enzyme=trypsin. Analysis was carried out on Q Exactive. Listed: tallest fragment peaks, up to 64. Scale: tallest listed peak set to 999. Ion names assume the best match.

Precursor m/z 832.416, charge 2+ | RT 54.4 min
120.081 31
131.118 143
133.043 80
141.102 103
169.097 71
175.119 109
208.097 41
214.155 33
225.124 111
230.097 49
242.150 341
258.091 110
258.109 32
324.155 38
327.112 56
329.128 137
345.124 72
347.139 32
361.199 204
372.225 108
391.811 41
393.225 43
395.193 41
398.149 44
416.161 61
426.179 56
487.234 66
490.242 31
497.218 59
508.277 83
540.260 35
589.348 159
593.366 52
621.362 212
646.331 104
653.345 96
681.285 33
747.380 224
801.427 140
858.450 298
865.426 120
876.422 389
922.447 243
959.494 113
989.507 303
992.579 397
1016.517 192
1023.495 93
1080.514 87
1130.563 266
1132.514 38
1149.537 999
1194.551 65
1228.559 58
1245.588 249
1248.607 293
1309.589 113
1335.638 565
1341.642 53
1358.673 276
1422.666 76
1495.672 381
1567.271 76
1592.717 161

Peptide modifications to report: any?
Yes. Modification list: oxidation on M12.

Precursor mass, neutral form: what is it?
1662.817 Da, found by subtracting 1.00728 from the m/z and multiplying the difference by 2.

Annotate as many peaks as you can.
y(1)+ +R = 175.119 | y(3)+ +FA = 393.225 | y(4)+ +M[+15.9949] = 540.260 | y(5)+ +L = 653.345 | y(7)+ +PD = 865.426 | y(8)+ +G = 922.447 | y(9)+ +T = 1023.495 | y(10)+ +G = 1080.514 | y(11)+ +N = 1194.551 | y(12)+ +D = 1309.589 | y(13)+ +L = 1422.666 | b(2)+ +LQ = 242.150 | y(5)-CH4SO+ = 589.348 | y(7)-CH4SO+ = 801.427 | y(8)-CH4SO+ = 858.450 | y(9)-CH4SO+ = 959.494 | y(10)-CH4SO+ = 1016.517 | y(11)-CH4SO+ = 1130.563 | y(12)-CH4SO+ = 1245.588 | y(13)-CH4SO+ = 1358.673 | b(2)-NH3+ = 225.124 | a(2)+ = 214.155 | imm F = 120.081

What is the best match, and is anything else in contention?
* LQLDNGTGPDLM[+15.9949]FAR: 90%
Likely co-fragmented peptide: APC[+57.0215]SVC[+57.0215]IETGVEWR/2 at m/z 832.38, with b(2)+ = 169.097 | b(3)+ = 329.128 | y(2)+ = 361.199 | b(4)+ = 416.161 | y(3)+ = 490.242 | y(5)+ = 646.331 | y(6)+ = 747.380 | y(7)+ = 876.422 | y(8)+ = 989.507 | y(9)+ = 1149.537 | y(10)+ = 1248.607 | y(11)+ = 1335.638 | y(12)+ = 1495.672 | y(13)+ = 1592.717